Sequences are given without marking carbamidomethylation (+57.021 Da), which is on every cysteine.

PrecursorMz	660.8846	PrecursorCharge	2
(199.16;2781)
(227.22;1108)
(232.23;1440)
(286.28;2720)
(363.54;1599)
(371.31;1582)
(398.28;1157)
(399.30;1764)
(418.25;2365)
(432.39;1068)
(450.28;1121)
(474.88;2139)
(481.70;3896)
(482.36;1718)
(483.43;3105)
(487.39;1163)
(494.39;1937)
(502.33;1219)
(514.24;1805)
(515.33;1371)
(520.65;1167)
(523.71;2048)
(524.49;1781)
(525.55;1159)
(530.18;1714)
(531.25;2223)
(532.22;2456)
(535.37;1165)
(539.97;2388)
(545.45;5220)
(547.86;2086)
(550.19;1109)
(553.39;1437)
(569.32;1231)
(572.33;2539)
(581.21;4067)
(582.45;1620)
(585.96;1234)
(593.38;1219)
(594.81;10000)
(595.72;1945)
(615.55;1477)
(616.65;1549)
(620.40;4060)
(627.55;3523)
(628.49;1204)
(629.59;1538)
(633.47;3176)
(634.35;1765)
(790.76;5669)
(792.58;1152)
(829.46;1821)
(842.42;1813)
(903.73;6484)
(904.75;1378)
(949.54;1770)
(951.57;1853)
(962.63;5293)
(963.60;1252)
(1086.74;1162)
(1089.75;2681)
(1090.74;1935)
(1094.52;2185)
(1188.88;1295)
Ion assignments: {"y2 +VN": 232.23, "y4 +GE": 418.25, "y5 +L": 531.25, "y10": 1094.52, "y10^2": 547.86, "b2 +LL": 227.22, "b4 +KQ": 483.43, "b5 +H": 620.40, "b7 +GL": 790.76, "b8 +L": 903.73, "b10 +GE": 1089.75, "b10^2": 545.45, "b11 +V": 1188.88, "y5-17": 514.24, "y9-17": 949.54, "a2": 199.16, "b8+i": 904.75, "b10+i": 1090.74}
Best match: LLKQHGLLGEVN
Confidence: 99%
Modifications: none
Formula: C59H101N17O17
Theoretical neutral mass: 1319.7561 Da
Mass error: -1.1 ppm
Matched intensity: 35%
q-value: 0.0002
Source protein: Voltage-gated hydrogen channel 1 (HVCN1, A0A4X1U1H6)
Position in protein: 261-272
Neutral mass: 1319.755 Da
Order taken from the database: K3-Q4, G6-L7, G9-E10

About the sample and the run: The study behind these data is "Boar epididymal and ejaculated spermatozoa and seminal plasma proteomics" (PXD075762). Source organism: Sus scrofa domesticus. Experimental condition: strain: Pietrain; material: epididymal spermatozoa; health: mature fertile; fraction: gel band 15; extract: SDS extraction, SDS-PAGE in-gel tryptic digest. Protein cleavage by trypsin. MS2 spectra: CID, acquired on LTQ Orbitrap Velos. MS2 resolution: low (0.5 m/z tolerance).